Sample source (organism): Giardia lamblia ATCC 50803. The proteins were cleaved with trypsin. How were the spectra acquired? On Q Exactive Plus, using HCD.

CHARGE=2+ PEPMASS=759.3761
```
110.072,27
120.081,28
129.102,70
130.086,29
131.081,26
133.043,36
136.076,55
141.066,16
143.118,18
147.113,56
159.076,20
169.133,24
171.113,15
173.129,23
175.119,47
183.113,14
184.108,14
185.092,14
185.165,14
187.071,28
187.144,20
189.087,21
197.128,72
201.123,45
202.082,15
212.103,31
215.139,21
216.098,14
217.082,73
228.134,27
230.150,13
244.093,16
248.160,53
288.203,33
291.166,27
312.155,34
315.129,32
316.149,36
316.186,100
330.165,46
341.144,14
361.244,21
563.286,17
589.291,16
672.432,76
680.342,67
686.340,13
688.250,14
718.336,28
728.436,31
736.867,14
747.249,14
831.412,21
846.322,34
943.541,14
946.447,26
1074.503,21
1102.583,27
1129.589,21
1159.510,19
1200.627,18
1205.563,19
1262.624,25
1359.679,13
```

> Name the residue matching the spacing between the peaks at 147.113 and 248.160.
Gap: 101.047 | Match: threonine (T) | Residue mass: 101.048

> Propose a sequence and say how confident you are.
#1 (+57.02)-TPC(+57.02)GC(+57.02)NVPTLITK (high, 90%)

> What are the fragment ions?
mz,ion
147.113,y1
248.160,y2
361.244,y3
672.432,y6
1102.583,y10
1262.624,y11
1359.679,y12
680.342,y12²⁺
159.076,b1
747.249,b6
846.322,b7
129.102,y1-H2O
130.086,y1-NH3
230.150,y2-H2O
131.081,a1
228.134,a2
688.250,internal PC(+57.02)GC(+57.02)NV
133.043,imm. C(cam)

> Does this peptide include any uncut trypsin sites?
None present.

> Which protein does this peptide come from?
Elongation factor 1-gamma (GL50803_0012102, A8BFR0, Giardia intestinalis), residues 30 to 42.

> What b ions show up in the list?
b1, b6 and b7.